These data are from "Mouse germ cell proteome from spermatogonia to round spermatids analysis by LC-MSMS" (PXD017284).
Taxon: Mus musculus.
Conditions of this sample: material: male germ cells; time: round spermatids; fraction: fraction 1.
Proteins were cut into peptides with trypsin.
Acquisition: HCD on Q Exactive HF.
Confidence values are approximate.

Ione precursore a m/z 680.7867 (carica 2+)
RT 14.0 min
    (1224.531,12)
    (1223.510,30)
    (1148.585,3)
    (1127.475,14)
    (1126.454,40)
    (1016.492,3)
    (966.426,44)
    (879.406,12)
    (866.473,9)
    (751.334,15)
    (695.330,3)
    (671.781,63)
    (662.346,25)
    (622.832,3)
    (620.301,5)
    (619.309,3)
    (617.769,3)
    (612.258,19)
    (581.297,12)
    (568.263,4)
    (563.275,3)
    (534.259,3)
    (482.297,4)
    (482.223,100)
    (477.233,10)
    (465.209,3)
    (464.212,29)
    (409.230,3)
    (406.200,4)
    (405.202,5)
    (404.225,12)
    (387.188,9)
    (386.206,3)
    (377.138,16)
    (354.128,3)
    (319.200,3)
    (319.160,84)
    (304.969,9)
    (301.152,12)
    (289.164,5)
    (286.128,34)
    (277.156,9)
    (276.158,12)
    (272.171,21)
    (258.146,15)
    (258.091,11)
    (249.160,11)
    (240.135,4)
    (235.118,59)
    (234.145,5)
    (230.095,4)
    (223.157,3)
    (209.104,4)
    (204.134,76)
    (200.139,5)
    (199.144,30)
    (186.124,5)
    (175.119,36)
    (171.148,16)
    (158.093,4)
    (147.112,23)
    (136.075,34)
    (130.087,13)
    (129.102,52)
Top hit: HPC(cam)SQMSEAASR (confident, 99%)
PTMs: carbamidomethylation on C3
Molecular formula: C52H85N19O20S2
Theoretical neutral mass: 1359.5660 Da
Precursor error: -5.2 ppm
Explained intensity: 31%
Bond coverage: 8 of 11
Protein: IQ calmodulin-binding motif-containing protein 1 (Iqcb1, Q8BP00)
Location: 469-480
Measured neutral mass: 1359.559 Da
Assignments:
y1-NH3 158.093
y1 175.119
b2 235.118
b3-H2O 377.138
y4 404.225
y11++ 612.258
y6 620.301
prec-H2O++ 671.781
y7 751.334
y8 879.406
y9 966.426
y10 1126.454
y11 1223.510